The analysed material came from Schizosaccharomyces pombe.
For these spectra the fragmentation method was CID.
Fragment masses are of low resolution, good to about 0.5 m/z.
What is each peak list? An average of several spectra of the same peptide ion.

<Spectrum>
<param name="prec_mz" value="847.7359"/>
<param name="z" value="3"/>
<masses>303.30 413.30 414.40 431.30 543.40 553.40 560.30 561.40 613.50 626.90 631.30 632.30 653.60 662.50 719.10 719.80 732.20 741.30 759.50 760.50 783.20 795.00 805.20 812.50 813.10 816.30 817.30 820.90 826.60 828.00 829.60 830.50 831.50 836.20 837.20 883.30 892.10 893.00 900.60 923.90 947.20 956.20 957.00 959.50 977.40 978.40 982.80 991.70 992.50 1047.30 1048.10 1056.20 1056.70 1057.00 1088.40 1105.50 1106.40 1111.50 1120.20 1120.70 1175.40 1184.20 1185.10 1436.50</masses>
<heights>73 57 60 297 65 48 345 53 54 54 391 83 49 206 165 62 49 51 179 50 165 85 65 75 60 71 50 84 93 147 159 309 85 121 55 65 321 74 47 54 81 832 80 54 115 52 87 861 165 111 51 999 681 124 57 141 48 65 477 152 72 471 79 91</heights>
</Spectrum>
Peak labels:
303.30: y2 +QR
431.30: y3 +Q
560.30: y4 +E
631.30: y5 +A
759.50: y6 +Q
830.50: y7 +A
977.40: y8 +M[Oxidation]
1105.50: y9 +Q
626.90: b11++
662.50: b12++ +A
719.10: b13++ +I
783.20: b14++ +Q
892.10: b16++ +M[Oxidation]A
956.20: b17++ +Q
991.70: b18++ +A
1056.20: b19++ +E
1120.20: b20++ +Q
1184.20: b21++ +Q
413.30: y3-H2O
741.30: y6-H2O
812.50: y7-H2O
959.50: y8-H2O
1088.40: y9-NH3
947.20: b17-H2O++
982.80: b18-H2O++ or b18-NH3++
1047.30: b19-H2O++ or b19-NH3++
561.40: y4 M+1
632.30: y5 M+1
760.50: y6 M+1
831.50: y7 M+1
978.40: y8 M+1
1106.40: y9 M+1
Rank 1: M[Oxidation]AAQQHQQALEAIQM[Oxidation]AQAEQQR [0.99]
Modified residues: oxidation on M1 and oxidation on M15 | Elemental formula: C102H169N35O37S2 | Share of listed intensity explained: 70% | Cleavages seen: 11 of 21 | Protein match: Endocytosis protein end4 (end4, Q9P6L5) | Protein positions: 384-405